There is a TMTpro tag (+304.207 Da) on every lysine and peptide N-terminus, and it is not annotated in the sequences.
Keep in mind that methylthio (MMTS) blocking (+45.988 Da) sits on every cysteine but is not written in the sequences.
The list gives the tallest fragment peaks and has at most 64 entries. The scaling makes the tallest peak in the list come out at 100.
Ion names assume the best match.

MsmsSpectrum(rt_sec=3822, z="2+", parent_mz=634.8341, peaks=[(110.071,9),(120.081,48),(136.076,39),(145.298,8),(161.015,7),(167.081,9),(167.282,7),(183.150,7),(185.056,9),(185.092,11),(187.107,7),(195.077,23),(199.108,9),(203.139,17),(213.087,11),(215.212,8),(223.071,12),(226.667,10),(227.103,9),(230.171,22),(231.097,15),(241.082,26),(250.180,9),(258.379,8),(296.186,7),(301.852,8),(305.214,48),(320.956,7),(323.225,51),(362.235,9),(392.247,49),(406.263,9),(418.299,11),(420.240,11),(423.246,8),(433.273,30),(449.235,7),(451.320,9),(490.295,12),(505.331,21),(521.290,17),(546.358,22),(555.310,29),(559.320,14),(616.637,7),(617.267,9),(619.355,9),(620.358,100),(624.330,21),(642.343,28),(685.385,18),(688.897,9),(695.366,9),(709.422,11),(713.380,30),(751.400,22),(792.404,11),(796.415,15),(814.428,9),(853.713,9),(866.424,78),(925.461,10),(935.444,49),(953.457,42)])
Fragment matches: 203.139 -> y2, 305.214 -> cleaved tag, 392.247 -> b1, 505.331 -> b2, 620.358 -> b3, 751.400 -> b4, 866.424 -> b5, 925.461 -> a6, 935.444 -> b6-H2O, 953.457 -> b6
Best hit: SLDMDSIIA 99%
Share of listed intensity explained: 36%
Cleavages seen: 7 of 8
Organism: Homo sapiens

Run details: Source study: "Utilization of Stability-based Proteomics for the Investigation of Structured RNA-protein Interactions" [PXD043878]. Sample organism: Homo sapiens. Conditions of this sample: strain: LNCaP; material: nuclear lysate. The protease used was trypsin. Run on Orbitrap Exploris 480, fragmented with HCD.